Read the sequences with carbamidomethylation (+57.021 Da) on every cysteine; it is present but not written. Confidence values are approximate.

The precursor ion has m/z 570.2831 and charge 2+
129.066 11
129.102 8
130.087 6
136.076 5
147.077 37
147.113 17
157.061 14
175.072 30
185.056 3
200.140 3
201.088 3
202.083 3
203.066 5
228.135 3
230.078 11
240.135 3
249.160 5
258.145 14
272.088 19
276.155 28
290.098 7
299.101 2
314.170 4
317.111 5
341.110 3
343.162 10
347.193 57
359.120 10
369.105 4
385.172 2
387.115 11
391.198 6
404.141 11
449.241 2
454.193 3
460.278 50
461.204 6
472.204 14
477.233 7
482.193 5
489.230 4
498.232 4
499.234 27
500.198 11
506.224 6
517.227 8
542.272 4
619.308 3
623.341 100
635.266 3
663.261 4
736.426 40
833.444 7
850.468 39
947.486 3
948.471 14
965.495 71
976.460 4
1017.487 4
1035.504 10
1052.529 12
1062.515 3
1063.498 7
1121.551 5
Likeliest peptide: SSDNLYLAEK
P(correct): 99%
Monoisotopic mass: 1138.5506 Da; Mass error: +0.9 ppm; Share of listed intensity explained: 84%; Bonds covered: 9 of 9; Measured neutral mass: 1138.552 Da; Order taken from the database: none
Interpreted peaks:
623.341,y5+
965.495,y8+
347.193,y3+
460.278,y4+
736.426,y6+
850.468,y7+
147.077,a2+
175.072,b2+
276.155,y2+
272.088,b3-H2O+
147.113,y1+
157.061,b2-H2O+
258.145,y2-H2O+
948.471,y8-NH3+
1052.529,y9+
387.115,b4-NH3+
230.078,internal-DN
404.141,b4+
500.198,b5-NH3+
343.162,internal-DNL
1035.504,y9-NH3+
129.102,y1-H2O+
517.227,b5+
290.098,b3+
833.444,y7-NH3+
477.233,internal-YLAE
391.198,internal-NLY
130.087,y1-NH3+
506.224,internal-DNLY
317.111,internal-SDN
136.076,imm Y
203.066,internal-SD
489.230,a5+
314.170,internal-LAE
663.261,b6-NH3+
200.140,internal-NL-CO
947.486,y8-H2O+
185.056,internal-SD-H2O
201.088,internal-AE
228.135,internal-NL
202.083,internal-DN-CO
299.101,internal-SDN-H2O

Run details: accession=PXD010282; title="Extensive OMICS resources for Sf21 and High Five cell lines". The study covers Spodoptera frugiperda and Trichoplusia ni. The protease used was trypsin. Where isotope peaks gave a fragment's charge, it was converted to its singly charged m/z.